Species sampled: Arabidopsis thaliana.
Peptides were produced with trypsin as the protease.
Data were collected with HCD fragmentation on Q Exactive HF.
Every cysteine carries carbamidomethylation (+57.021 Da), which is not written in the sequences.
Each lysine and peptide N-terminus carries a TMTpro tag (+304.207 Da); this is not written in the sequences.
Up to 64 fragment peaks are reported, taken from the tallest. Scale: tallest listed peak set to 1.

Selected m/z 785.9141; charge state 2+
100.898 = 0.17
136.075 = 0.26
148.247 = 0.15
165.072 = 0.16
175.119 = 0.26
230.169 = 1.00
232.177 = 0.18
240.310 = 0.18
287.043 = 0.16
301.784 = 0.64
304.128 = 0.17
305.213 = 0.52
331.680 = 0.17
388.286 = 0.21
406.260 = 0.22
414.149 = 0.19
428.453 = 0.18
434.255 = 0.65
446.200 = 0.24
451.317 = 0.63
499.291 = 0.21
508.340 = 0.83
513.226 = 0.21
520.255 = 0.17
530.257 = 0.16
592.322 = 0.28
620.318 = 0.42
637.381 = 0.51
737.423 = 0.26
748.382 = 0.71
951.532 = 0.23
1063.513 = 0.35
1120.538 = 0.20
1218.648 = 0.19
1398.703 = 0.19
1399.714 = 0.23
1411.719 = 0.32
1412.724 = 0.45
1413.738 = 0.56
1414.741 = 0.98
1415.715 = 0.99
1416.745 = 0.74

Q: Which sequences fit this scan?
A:
- EGEQWEGK	fairly confident, 90%

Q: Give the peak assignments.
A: {"508.34": "y2", "748.38": "b4", "434.26": "b1", "451.32": "y1", "305.21": "cleaved tag", "637.38": "y3", "620.32": "b3", "1063.51": "b6", "592.32": "a3", "951.53": "y5", "406.26": "a1", "1120.54": "b7"}